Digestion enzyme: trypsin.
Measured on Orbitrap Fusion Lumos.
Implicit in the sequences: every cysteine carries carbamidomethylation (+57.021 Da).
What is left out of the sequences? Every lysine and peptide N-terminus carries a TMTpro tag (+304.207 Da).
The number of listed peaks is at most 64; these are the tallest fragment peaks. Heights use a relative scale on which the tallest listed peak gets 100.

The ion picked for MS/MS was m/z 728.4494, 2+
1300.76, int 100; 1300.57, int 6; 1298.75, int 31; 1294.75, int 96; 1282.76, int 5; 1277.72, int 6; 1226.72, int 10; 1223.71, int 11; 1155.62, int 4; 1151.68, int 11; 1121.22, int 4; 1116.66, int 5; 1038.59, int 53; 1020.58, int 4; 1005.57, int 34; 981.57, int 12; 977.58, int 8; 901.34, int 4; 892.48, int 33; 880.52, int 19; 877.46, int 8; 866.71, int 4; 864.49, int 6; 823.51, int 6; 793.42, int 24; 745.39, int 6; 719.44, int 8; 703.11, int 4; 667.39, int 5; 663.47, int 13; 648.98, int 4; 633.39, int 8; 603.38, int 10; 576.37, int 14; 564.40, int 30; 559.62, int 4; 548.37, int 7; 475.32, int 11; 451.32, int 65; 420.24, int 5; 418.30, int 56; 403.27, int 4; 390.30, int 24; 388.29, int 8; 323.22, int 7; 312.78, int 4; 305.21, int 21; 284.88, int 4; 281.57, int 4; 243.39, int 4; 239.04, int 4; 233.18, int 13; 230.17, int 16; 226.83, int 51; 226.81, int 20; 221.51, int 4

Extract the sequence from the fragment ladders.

With a charge of 2+, the precursor at m/z 728.4494 amounts to 1454.884 Da as a neutral molecule.

y-ion ladder, read starting at the C-terminus, from H2O plus a proton (19.018):
y1 451.32: +432.30 = K(+304.21)
y2 564.40: +113.08 = L/I
y3 663.47: +99.07 = V
y4 823.51: +160.04 = C(+57.02)
y5 880.52: +57.01 = G
y6 981.57: +101.05 = T
y7 1038.59: +57.02 = G
Gap between the last y ion and the whole peptide (MH+): 417.30 = L/I with the terminal +304.21

b series, read from the N-terminus, starting from a proton (1.007):
b1 418.30: +417.29 = L/I with the terminal +304.21
b2 475.32: +57.02 = G
b3 576.37: +101.05 = T
b4 633.39: +57.02 = G
b5 793.42: +160.03 = C(+57.02)
b6 892.48: +99.06 = V
b7 1005.57: +113.09 = L/I
Remaining mass between the last b ion and MH+ - H2O: 432.31 = K(+304.21)

The sequence assigned to this spectrum is IGTGCVIK, and its computed mass is 1454.878 Da. These steps cannot tell L from I.

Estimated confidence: confident, 99%
Fragment annotation:
* 451.32 = y1
* 418.30 = b1
* 1038.59 = y7
* 1005.57 = b7
* 892.48 = b6
* 564.40 = y2
* 390.30 = a1
* 793.42 = b5
* 305.21 = intact tag
* 880.52 = y5
* 576.37 = b3
* 663.47 = y3
* 981.57 = y6
* 475.32 = b2
* 977.58 = a7
* 719.44 = p-H2O^2
* 633.39 = b4
* 548.37 = a3
* 864.49 = a6
* 823.51 = y4
* 1020.58 = y7-H2O